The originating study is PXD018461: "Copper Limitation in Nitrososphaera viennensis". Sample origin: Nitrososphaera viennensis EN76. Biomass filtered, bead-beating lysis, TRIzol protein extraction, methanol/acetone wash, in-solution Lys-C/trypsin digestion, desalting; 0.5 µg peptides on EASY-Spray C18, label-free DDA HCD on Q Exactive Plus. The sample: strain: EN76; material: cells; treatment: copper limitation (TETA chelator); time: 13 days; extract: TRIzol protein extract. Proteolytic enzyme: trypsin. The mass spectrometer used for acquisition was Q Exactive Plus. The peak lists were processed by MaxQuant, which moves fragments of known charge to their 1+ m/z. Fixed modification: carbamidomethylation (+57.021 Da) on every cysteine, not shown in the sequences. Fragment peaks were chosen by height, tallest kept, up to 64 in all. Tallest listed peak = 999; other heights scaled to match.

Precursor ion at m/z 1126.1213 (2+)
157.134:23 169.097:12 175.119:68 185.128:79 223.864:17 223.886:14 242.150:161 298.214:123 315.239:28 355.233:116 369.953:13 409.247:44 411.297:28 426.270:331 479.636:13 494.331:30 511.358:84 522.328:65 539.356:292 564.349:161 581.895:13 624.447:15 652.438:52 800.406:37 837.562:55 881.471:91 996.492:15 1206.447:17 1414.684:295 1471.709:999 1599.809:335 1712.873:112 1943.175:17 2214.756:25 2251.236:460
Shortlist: {"ALLQIIKGPYSADTTDYLLR": 0.99}
PTMs: none
Elemental formula: C103H167N25O31
Precursor error: +0.9 ppm
Protein: Putative Metal dependent phosphohydrolase (NVIE_009170, A0A060HPK5)
Residues the ladder does not order: A1-L2, P9-A12, T14-D16, Y17-L19
Ion assignments:
175.119  y1+
564.349  y4+
881.471  y7+
996.492  y8+
1414.684  y12+
1471.709  y13+
1599.809  y14+
800.406  y14++
1712.873  y15+
185.128  b2+
298.214  b3+
426.270  b4+
539.356  b5+
652.438  b6+
837.562  b8+
409.247  b4-NH3+
522.328  b5-NH3+
157.134  a2+
511.358  a5+
624.447  a6+
2251.236  parent+
242.150  int. LQ
355.233  int. LLQ